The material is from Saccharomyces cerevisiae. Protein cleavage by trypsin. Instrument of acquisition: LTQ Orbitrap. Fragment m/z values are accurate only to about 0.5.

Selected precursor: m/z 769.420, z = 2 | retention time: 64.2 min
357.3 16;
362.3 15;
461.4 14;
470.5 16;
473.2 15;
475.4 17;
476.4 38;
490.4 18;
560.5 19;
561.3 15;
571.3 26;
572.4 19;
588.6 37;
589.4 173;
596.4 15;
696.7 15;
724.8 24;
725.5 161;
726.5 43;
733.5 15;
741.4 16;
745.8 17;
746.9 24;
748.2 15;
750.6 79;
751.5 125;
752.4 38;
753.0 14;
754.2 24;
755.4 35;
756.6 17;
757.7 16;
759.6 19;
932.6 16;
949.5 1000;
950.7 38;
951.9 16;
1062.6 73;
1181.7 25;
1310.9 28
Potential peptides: no peptide assigned